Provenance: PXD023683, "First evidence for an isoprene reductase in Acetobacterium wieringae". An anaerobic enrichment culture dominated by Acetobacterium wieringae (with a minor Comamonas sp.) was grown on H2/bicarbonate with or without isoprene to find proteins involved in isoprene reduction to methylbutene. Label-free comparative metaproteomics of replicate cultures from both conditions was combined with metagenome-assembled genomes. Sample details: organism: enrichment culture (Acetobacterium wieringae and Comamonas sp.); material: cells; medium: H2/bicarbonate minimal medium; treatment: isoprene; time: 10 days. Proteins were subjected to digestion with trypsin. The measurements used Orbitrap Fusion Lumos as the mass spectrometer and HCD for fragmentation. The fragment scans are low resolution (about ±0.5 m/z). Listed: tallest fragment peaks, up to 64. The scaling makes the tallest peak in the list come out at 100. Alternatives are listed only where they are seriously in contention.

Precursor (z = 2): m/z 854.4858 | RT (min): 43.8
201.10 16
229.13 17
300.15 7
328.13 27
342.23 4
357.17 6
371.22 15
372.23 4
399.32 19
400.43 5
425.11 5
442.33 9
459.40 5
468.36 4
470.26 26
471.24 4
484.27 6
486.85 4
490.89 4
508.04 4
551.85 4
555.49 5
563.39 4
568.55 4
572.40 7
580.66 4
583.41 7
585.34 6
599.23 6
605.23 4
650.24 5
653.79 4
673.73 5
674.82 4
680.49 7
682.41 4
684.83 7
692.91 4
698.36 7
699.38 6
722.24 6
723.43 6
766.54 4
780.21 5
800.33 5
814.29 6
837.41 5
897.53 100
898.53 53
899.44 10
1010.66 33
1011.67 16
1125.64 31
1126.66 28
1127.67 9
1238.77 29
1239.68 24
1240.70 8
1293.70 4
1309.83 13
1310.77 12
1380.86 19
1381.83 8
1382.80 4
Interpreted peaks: {"y5": 459.40, "y6": 572.40, "y9": 897.53, "y10": 1010.66, "y11": 1125.64, "y11²⁺": 563.39, "y12": 1238.77, "y13": 1309.83, "y14": 1380.86, "b2": 229.13, "b3": 328.13, "b4": 399.32, "b5": 470.26, "b6": 583.41, "b7": 698.36, "b7-H2O": 680.49, "a2": 201.10, "a3": 300.15, "a4": 371.22, "a5 or y5-NH3": 442.33, "b4 13C": 400.43, "b5 13C": 471.24, "y9 13C": 898.53, "y10 13C": 1011.67, "y11 13C": 1126.66, "y12 13C": 1239.68, "y13 13C": 1310.77, "y14 13C": 1381.83}
Proposed sequence: DIVAALDIPVELGGGIR
Confidence: secure, 99%
Chemical formula: C76H130N20O24
Monoisotopic mass: 1706.9567 Da
Intensity explained: 75%
Residues the ladder does not order: D1-I2, P9-E11, G13-R17